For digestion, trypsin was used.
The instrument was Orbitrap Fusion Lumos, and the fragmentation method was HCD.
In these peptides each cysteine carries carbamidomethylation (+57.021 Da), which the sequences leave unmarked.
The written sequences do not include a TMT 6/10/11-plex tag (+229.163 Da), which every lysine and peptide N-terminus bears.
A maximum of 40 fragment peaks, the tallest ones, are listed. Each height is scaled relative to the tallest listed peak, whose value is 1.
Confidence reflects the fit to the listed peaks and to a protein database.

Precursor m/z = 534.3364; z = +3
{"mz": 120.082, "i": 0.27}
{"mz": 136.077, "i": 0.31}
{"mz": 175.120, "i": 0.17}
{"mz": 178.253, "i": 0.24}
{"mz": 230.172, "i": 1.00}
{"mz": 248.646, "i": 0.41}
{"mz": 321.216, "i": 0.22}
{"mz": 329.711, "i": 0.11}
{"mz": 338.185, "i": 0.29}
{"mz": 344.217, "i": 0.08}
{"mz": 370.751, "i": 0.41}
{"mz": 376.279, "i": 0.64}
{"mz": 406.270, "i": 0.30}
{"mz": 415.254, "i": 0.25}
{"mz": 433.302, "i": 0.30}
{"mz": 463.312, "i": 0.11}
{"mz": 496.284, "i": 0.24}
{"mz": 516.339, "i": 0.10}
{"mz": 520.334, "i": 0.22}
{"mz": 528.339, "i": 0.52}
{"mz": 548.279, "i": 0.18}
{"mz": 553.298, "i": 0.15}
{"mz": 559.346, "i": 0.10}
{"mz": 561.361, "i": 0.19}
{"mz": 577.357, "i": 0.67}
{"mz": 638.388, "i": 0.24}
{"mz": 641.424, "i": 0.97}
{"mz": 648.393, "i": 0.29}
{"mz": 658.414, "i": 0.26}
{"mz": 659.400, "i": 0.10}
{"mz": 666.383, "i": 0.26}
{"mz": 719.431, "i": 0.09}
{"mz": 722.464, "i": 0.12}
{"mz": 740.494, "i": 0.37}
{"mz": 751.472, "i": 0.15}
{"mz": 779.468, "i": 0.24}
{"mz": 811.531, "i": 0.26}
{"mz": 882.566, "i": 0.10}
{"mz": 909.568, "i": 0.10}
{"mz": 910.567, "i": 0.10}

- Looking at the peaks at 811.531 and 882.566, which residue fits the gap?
  The residue mass of alanine (A) is 71.037, which matches the gap of 71.035.

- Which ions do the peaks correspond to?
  {"230.172": "cleaved tag", "641.424": "b4", "577.357": "y4", "376.279": "y1", "528.339": "b3", "740.494": "b5", "433.302": "y2", "648.393": "y5", "811.531": "b6", "415.254": "b2", "520.334": "y3", "559.346": "y4-H2O", "882.566": "b7", "719.431": "y6"}

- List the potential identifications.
  GQLLVAAAAGSGK (0.99)